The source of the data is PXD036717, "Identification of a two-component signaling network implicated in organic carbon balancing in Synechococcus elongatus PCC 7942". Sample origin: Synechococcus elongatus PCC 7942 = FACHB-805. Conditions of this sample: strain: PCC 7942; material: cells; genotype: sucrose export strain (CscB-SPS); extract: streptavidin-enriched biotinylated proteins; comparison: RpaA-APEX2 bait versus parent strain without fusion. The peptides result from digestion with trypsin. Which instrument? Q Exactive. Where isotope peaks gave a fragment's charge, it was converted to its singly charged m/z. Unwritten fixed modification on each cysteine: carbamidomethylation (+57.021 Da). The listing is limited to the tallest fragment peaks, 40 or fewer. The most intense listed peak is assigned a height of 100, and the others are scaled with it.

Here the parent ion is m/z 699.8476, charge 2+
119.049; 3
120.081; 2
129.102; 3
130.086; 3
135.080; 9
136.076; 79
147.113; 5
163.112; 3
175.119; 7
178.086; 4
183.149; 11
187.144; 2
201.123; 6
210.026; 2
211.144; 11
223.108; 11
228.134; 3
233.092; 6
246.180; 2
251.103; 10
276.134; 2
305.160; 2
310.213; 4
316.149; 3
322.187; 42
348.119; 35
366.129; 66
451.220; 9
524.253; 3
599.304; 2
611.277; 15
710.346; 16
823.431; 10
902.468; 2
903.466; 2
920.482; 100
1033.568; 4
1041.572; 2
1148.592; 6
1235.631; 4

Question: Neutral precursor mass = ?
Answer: That works out to 1397.681 Da: (m/z − 1.00728) × 2.

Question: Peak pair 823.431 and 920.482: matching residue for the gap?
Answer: Gap of 97.051 observed, consistent with residue mass 97.053 for proline (P).

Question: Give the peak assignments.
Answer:
175.119 y1 +R
322.187 y2 +F
611.277 y5 +SSD
710.346 y6 +V
823.431 y7 +L
920.482 y8 +P
1033.568 y9 +L
1148.592 y10 +D
1235.631 y11 +S
251.103 b2 +YS
366.129 b3 +D
305.160 y2-NH3
902.468 y8-H2O
233.092 b2-H2O
348.119 b3-H2O
223.108 a2
183.149 internal LP-CO
211.144 internal LP
310.213 internal PLV
316.149 internal SDL
599.304 internal PLVSSD
120.081 imm. F
136.076 imm. Y
903.466 y8-H2O isotope

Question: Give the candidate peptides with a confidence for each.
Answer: YSDLPLVSSDFR (confidence 99%)

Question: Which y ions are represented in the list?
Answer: y1, y2, y5, y6, y7, y8, y9, y10 and y11.

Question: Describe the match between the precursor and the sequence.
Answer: m/z (calc) = 699.8486; error = -1.5 ppm.

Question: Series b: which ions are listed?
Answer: b2 and b3.

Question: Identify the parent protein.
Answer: Glyceraldehyde-3-phosphate dehydrogenase (gap2, Q9R6W2), residues 278 to 289 (not unique: other genes encoding it, 1).